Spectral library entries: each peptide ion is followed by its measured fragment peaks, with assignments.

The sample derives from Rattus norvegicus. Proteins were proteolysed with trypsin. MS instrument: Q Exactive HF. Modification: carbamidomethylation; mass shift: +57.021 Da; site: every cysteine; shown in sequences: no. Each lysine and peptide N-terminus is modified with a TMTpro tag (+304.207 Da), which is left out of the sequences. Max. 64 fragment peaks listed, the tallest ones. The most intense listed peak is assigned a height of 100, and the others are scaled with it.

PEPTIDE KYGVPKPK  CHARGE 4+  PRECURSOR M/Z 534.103
  [110.071 13]
  [230.170 12]
  [233.181 5]
  [305.215 10] (tag ion)
  [323.225 9]
  [388.288 6]
  [391.247 3]
  [393.253 3]
  [440.283 7]
  [451.320 12] (y1+)
  [530.363 5] (y2-H2O+)
  [548.373 29] (y2+)
  [577.380 3]
  [737.517 4] (b1+)
  [740.370 3]
  [896.534 8]
  [899.546 3]
  [900.544 3]
  [901.551 8]
  [912.082 19]
  [916.591 3]
  [917.592 12]
  [920.610 3]
  [921.604 6]
  [921.615 3]
  [922.613 10]
  [957.602 10] (b3+)
  [975.612 4]
  [1028.676 15] (a4+)
  [1038.607 2]
  [1056.671 27] (b4+)
  [1066.630 3]
  [1077.729 29] (y4+)
  [1233.818 3] (y6+)
  [1236.744 3]
  [1240.760 4]
  [1265.754 3]
  [1279.750 4]
  [1396.883 5] (y7+)
  [1425.891 5]
  [1429.904 11]
  [1441.927 3]
  [1586.028 3] (b6+)
  [1649.985 5]
  [1652.981 7]
  [1662.015 5]
  [1665.025 3]
  [1668.035 8]
  [1671.034 4]
  [1740.083 7]
  [1748.106 11]
  [1805.129 4]
  [1812.115 54]
  [1818.138 25]
  [1821.146 23]
  [1824.153 27]
  [1828.183 3]
  [1851.154 5]
  [1901.218 4]
  [1904.229 5]
  [1972.253 56]
  [1977.269 100]
  [2004.261 5]
  [2133.393 67] (p+)
Reliability: 0.99

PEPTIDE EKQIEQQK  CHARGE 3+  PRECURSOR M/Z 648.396
  [230.170 9]
  [233.180 3]
  [305.214 4] (tag ion)
  [323.225 2]
  [388.288 2]
  [434.257 4] (b1+)
  [451.320 8] (y1+)
  [562.351 2] (y2-NH3+)
  [579.379 5] (y2+)
  [690.411 3] (y3-NH3+)
  [707.437 7] (y3+)
  [755.467 3] (y7++)
  [818.469 2] (y4-H2O+)
  [836.484 14] (y4+)
  [866.559 3] (b2+)
  [947.564 2]
  [949.566 5] (y5+)
  [951.579 2]
  [952.583 3]
  [966.623 3] (a3+)
  [994.618 11] (b3+)
  [1077.620 6] (y6+)
  [1079.708 4] (a4+)
  [1080.625 5]
  [1107.703 7] (b4+)
  [1203.663 2]
  [1208.676 4]
  [1236.746 10] (b5+)
  [1331.726 2]
  [1335.727 2]
  [1336.809 2] (a6+)
  [1337.743 3]
  [1353.811 3]
  [1364.803 7] (b6+)
  [1381.828 2]
  [1477.830 2]
  [1482.844 4]
  [1492.862 6] (b7+)
  [1539.867 2]
  [1549.862 2]
  [1557.891 8]
  [1603.877 4]
  [1612.904 8]
  [1615.915 5]
  [1620.904 4]
  [1622.900 14]
  [1626.921 2]
  [1628.922 8]
  [1630.926 13]
  [1631.937 22]
  [1634.939 6]
  [1638.968 4]
  [1660.934 4]
  [1711.002 3]
  [1714.012 7]
  [1752.013 2]
  [1756.020 2]
  [1765.015 5]
  [1769.027 18]
  [1782.036 36]
  [1787.052 100]
  [1815.046 4]
  [1925.151 6]
  [1942.173 58]
Reliability: 0.99

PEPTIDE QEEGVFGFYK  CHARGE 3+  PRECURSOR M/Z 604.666
  [110.071 7]
  [120.081 100] (immonium F)
  [136.076 19] (immonium Y)
  [159.092 3]
  [177.102 8] (internal-FG-CO)
  [183.113 4]
  [187.071 4] (internal-EG)
  [205.097 6] (internal-FG)
  [213.087 7]
  [230.170 12]
  [233.180 5]
  [241.082 3]
  [256.129 4]
  [283.144 4]
  [305.215 16] (tag ion)
  [323.225 4]
  [362.236 3]
  [388.289 9]
  [404.280 3]
  [406.262 6]
  [422.249 5]
  [431.251 4]
  [433.273 9] (b1+)
  [434.257 44]
  [450.317 9]
  [451.320 71] (y1+)
  [461.305 3]
  [475.320 9]
  [491.294 9]
  [505.331 14]
  [532.342 16]
  [533.325 92]
  [548.373 8]
  [552.368 4]
  [562.316 10] (b2+)
  [576.367 20]
  [598.389 18]
  [614.384 49] (y2+)
  [633.390 7]
  [660.382 9]
  [661.385 59]
  [691.358 14] (b3+)
  [709.421 5]
  [722.420 8]
  [747.378 4]
  [748.380 71] (b4+)
  [761.452 10] (y3+)
  [774.469 13]
  [818.474 17] (y4+)
  [819.453 19] (a5+)
  [829.436 5] (b5-H2O+)
  [843.490 10]
  [847.448 47] (b5+)
  [861.501 11]
  [881.505 16]
  [891.457 4]
  [914.527 3]
  [932.536 6]
  [952.543 5]
  [965.539 6] (y5+)
  [994.517 7] (b6+)
  [1039.575 6]
  [1051.539 17] (b7+)
  [1654.912 3]
Reliability: 0.99